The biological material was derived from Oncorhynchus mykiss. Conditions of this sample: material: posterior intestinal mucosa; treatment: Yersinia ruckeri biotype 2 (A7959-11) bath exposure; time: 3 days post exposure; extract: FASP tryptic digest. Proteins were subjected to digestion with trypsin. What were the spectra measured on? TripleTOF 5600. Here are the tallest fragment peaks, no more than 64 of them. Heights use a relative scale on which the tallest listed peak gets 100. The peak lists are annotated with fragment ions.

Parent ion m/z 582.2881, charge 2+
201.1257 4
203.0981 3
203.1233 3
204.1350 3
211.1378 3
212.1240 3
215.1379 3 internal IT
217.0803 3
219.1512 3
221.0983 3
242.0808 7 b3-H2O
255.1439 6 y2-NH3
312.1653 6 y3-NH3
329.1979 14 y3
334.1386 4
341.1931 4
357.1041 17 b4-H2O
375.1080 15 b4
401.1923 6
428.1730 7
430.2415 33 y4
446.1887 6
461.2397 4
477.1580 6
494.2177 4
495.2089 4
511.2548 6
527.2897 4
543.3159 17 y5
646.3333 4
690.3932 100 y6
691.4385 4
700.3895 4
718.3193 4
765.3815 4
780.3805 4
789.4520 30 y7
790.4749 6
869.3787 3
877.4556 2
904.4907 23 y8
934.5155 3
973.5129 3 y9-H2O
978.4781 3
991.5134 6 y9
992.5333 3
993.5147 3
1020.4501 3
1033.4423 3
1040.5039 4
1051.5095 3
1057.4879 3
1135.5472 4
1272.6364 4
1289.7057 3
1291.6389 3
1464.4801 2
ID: DGSDVFITGPR
Confidence in the match: 99%
PTMs: none | Elemental formula: C50H78N14O18 | Theoretical neutral mass: 1162.5619 Da | Precursor error: -0.2 ppm | Intensity explained: 63% | Bonds covered: 7 of 10 | Neutral mass: 1162.562 Da | Order not fixed by the main ion series: D1-G2, G9-R11